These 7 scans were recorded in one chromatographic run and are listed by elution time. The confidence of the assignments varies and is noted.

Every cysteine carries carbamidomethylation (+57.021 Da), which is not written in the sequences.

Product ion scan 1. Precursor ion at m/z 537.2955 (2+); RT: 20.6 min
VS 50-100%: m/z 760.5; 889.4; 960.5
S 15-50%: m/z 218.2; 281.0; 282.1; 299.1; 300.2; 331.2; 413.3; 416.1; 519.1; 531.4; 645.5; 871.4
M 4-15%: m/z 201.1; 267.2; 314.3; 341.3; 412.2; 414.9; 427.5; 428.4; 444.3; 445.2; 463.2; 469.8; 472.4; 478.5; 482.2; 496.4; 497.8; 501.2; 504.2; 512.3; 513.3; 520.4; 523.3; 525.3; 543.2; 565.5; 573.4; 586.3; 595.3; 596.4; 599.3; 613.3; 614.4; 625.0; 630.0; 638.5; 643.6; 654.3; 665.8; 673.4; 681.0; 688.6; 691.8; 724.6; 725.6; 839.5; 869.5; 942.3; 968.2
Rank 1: LAEN(+0.98)NSIIAK (probable, 95%)
Peak identities:
* 889.4 = y8+
* 760.5 = y7+
* 960.5 = y9+
* 331.2 = y3+
* 218.2 = y2+
* 871.4 = y8-H2O+
* 531.4 = y5+
* 645.5 = y6+
* 201.1 = y2-NH3+
* 314.3 = b3+ or y3-NH3+
* 513.3 = y5-H2O+
* 444.3 = y4+
* 525.3 = b5-H2O+
* 839.5 = b8-NH3+
* 613.3 = b6-NH3+
* 412.2 = b4-NH3+
* 543.2 = b5+

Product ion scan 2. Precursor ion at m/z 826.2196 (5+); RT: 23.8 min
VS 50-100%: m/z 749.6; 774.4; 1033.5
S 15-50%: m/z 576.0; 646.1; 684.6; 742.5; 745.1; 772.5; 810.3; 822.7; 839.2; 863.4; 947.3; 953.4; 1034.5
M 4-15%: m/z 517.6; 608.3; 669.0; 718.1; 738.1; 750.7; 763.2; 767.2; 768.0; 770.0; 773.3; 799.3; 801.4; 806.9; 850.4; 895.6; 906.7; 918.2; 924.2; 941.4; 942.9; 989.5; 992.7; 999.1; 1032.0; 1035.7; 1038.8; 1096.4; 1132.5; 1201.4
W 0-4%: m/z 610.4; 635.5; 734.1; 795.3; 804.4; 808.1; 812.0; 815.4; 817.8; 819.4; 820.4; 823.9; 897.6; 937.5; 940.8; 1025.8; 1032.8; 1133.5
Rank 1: WRDTHREINKPYKPLDTYISPASSHVPYYSFQTK as its M+2 isotope (favoured, 80%)
Peak identities:
* 1033.5 = y8+
* 1034.5 = y8+ isotope
* 863.4 = b13++
* 801.4 = y21+++
* 517.6 = y8++
* 906.7 = y16++
* 924.2 = b23+++
* 1132.5 = y9+
* 1133.5 = y9+ isotope
* 610.4 = y5+

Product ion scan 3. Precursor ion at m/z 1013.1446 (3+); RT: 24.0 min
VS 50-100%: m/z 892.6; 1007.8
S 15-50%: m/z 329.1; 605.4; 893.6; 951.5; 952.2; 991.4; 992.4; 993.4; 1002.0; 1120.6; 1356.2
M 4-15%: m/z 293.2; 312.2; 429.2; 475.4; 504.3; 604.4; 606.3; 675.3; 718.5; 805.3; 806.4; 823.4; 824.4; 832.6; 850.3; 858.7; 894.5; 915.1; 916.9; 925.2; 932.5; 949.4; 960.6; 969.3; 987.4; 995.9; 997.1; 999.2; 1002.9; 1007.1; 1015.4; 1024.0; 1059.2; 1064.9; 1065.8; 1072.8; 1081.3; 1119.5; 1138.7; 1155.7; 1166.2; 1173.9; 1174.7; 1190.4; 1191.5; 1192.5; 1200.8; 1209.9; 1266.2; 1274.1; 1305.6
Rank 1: QAEYEAADARDQANEANAQVSSLTSAK(+43.01)R (uncertain, 40%)
Peak identities:
* 892.6 = y8+
* 893.6 = y8+ isotope
* 605.4 = y5+
* 329.1 = b3+
* 991.4 = y9+
* 805.3 = y7+
* 850.3 = a8+
* 858.7 = b16-H2O++ or b16-NH3++
* 718.5 = y6+
* 1015.4 = b19-NH3++ or b19-H2O++
* 606.3 = y5+ isotope
* 949.4 = b9+
* 1190.4 = y11+
* 1024.0 = b19++
* 504.3 = y4+
* 1119.5 = y10+

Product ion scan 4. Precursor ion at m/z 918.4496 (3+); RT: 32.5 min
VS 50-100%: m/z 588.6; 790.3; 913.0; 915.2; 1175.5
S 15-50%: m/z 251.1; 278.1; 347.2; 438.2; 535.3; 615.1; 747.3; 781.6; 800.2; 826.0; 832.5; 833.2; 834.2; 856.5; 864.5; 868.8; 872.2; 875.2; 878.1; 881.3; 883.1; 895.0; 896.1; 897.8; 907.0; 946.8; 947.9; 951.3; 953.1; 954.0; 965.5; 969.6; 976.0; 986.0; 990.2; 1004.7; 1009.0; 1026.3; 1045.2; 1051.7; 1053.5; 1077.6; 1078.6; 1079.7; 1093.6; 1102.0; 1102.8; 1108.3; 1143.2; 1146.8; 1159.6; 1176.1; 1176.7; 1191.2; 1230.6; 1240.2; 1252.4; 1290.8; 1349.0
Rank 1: YNCLNWLEKNKDPLN(+0.98)DTVVSAMK (probable, 90%)
Peak identities:
* 790.3 = b12++
* 1175.5 = y11+
* 588.6 = y11++
* 1045.2 = y18++
* 864.5 = y22+++
* 438.2 = b3+
* 965.5 = y9+
* 895.0 = b14++
* 832.5 = y8-H2O+
* 1078.6 = y10+
* 278.1 = y2+ or b2+
* 1102.0 = y19++
* 1159.6 = b19++
* 1093.6 = b8+
* 1290.8 = y12+
* 1051.7 = b17-H2O++
* 535.3 = y5+

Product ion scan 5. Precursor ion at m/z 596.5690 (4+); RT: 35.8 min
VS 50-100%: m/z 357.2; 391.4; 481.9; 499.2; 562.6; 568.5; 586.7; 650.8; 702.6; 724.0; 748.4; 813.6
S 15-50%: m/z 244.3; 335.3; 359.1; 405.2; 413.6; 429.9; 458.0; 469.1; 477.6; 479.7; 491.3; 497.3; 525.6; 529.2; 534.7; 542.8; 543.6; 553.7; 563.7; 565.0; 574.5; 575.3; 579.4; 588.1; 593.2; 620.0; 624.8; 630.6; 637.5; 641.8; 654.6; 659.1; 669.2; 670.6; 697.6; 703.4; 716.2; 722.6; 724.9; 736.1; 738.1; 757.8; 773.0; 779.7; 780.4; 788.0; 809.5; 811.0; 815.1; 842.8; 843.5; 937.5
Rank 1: unassigned

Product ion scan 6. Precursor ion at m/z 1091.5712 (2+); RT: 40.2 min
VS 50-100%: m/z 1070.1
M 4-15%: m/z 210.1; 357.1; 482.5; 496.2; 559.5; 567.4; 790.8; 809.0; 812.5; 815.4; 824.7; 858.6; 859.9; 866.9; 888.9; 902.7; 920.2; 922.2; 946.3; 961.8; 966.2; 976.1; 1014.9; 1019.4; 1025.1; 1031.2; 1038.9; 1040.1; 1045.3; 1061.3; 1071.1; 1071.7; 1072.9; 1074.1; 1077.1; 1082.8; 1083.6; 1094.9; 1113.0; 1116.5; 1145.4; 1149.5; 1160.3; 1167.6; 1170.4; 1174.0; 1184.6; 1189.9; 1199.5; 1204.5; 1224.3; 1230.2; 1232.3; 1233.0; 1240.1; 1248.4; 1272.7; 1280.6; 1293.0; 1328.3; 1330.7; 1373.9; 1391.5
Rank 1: HGDSVAELTEQLETLQK(+43.01)LK (outside chance, 35%); alternatively HGDSVAELTEQLETLQKLK(+43.01) (outside chance, 5%)
These differ only in where the modification sits.
Peak identities, taking the likeliest candidate:
* 1082.8 = parent-H2O++
* 559.5 = y4+
* 1149.5 = b11-H2O+
* 567.4 = b6+
* 496.2 = b5+
* 1272.7 = y10+
* 902.7 = y7+
* 1280.6 = b12+
* 1167.6 = b11+
* 1373.9 = y11+

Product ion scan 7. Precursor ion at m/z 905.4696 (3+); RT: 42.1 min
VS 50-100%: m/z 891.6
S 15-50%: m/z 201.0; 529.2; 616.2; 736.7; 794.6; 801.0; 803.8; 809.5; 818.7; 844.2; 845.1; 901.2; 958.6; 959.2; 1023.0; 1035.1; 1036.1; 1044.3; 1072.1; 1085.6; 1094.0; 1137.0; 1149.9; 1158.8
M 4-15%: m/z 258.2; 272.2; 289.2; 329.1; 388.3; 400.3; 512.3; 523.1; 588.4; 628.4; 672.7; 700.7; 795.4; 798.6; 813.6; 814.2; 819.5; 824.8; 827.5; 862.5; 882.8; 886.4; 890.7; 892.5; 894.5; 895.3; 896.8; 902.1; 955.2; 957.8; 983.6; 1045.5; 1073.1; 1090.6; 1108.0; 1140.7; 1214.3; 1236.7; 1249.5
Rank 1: SLAQEVK(+43.01)DLTDQLGEGGRSVAELQK (probable, 90%)
Peak identities:
* 901.2 = y17++
* 1044.3 = y19++ or y10+
* 1094.0 = y20++
* 958.6 = y18++
* 201.0 = b2+
* 844.2 = y16++
* 616.2 = y12++
* 736.7 = y14++
* 529.2 = b5+
* 886.4 = a8+
* 400.3 = b4+ or b7++
* 1090.6 = b21-H2O++
* 672.7 = y13++
* 388.3 = y3+
* 272.2 = b3+
* 814.2 = b23+++
* 588.4 = y5+
* 628.4 = b6+

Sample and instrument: The origin of the sample is Caenorhabditis elegans. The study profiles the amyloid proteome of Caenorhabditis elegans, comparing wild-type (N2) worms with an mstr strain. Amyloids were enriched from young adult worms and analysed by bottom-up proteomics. The digestion used trypsin. Precursors were fragmented using HCD; instrument: Orbitrap Fusion Lumos. Fragments were measured at unit resolution, so match them within 0.5 m/z.